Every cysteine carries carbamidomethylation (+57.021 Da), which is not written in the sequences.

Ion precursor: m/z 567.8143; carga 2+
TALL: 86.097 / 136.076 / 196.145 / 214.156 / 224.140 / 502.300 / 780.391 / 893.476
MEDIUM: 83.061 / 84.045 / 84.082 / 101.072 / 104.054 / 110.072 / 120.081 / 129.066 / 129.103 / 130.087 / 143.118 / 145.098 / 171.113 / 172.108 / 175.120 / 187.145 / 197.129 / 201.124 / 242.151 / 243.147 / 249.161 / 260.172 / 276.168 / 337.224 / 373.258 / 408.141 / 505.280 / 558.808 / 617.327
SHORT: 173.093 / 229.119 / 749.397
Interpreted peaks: y2 (260.17), y3 (373.26), y4 (502.30), y5 (617.33), y6 (780.39), y7 (893.48), b2 (242.15), y1-17 (172.11), y2-17 (243.15), b2-18 (224.14), b3-18 (337.22), a1 (101.07), a2 (214.16), p-18(2+) (558.81), internal YDE (408.14), imm E-18 (84.05), imm L/I (86.10), imm Y (136.08)
Interpretation: QLIYDEIAR[Methyl]
ID confidence: 0.80
Neutral mass: 1133.614 Da

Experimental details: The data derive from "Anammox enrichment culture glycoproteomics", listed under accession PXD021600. The study's record names Candidatus Kuenenia stuttgartensis and Candidatus Brocadia sapporoensis. Sample conditions: material: enrichment culture biomass. The peptides result from digestion with trypsin. The mass spectrometer used was Q Exactive, with HCD as the fragmentation method.